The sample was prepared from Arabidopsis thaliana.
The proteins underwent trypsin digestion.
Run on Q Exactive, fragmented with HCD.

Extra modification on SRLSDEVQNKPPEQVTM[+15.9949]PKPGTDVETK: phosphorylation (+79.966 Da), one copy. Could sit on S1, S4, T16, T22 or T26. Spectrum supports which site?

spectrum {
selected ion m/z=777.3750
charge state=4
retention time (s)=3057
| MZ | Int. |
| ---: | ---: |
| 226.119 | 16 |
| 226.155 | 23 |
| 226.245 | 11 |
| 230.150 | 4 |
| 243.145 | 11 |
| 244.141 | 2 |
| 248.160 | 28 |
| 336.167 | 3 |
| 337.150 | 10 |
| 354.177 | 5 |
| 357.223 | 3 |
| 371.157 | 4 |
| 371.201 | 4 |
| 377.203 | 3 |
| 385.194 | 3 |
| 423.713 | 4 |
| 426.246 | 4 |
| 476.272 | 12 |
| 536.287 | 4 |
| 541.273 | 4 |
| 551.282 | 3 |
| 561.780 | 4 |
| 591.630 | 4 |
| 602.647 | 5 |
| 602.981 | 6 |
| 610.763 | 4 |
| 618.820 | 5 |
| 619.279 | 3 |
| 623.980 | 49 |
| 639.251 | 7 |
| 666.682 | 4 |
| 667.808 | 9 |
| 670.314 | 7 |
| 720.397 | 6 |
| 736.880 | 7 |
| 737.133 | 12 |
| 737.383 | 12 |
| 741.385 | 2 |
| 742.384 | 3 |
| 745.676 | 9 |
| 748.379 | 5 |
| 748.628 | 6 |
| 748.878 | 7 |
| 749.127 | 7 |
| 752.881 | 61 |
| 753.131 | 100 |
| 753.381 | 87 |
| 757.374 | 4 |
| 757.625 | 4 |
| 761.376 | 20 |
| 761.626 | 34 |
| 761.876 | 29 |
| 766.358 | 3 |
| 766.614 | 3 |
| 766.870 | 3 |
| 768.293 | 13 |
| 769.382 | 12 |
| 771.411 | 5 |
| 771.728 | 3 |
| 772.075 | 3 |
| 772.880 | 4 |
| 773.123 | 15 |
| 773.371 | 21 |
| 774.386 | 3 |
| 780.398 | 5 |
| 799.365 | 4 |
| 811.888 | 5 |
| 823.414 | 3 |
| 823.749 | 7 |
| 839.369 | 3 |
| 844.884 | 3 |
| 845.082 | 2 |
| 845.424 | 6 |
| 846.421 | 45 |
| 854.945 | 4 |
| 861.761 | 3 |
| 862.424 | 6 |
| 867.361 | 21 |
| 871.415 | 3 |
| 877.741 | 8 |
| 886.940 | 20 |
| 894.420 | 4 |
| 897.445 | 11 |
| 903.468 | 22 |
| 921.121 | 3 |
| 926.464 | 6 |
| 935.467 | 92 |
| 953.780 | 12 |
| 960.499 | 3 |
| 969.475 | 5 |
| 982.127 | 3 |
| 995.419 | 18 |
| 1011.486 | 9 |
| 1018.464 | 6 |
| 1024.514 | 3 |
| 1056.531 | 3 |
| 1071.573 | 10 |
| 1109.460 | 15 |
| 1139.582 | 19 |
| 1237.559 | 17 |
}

Looking at b2 at 244.141 and b3 at 357.223, the match is with S4, not with S1. y17+++ at 623.980, b7 at 867.361 and y17++ at 935.467: consistent with S4, not with T16. The assignment to S4 agrees with y17+++ at 623.980, y8 at 846.421 and y17++ at 935.467, while the assignment to T22 does not. It is on S4, making the peptide SRLS[+79.9663]DEVQNKPPEQVTM[+15.9949]PKPGTDVETK.

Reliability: 98%
Marked peaks:
226.155 int KP
230.150 y2-H2O
243.145 int NK
244.141 b2
248.160 y2
357.223 b3
371.157 int PGTD
371.201 int QNK
377.203 y3
385.194 b7-H3PO4++
423.713 y8++
426.246 b4-H3PO4
476.272 y4
536.287 y10++
541.273 b5-H3PO4
551.282 int PPEQV
591.630 y16+++
610.763 b10-NH3++
618.820 b11-H3PO4++
619.279 b10++
623.980 y17+++
639.251 b5
666.682 y18+++
667.808 b11++
670.314 b6-H3PO4
752.881 precursor-H3PO4++++
753.131 precursor-H3PO4++++ isotope
753.381 precursor-H3PO4++++ 2nd isotope
761.376 precursor-CH4SO++++
761.626 precursor-CH4SO++++ isotope
761.876 precursor-CH4SO++++ 2nd isotope
768.293 b6
769.382 b7-H3PO4
773.123 precursor-NH3++++
773.371 precursor-NH3++++ isotope
780.398 y21+++
823.414 y22+++
823.749 y22+++ isotope
839.369 a7
844.884 b14++
845.424 b15-H3PO4++
846.421 y8
854.945 y16-CH4SO++
861.761 y23+++
867.361 b7
877.741 b23+++
886.940 y16++
894.420 b15++
897.445 b8-H3PO4
903.468 y17-CH4SO++
926.464 y17-H2O++
935.467 y17++
953.780 b25+++
969.475 b17-H3PO4++
995.419 b8
1011.486 b9-H3PO4
1018.464 b17++
1056.531 y19++
1071.573 y10
1109.460 b9
1139.582 b10-H3PO4
1237.559 b10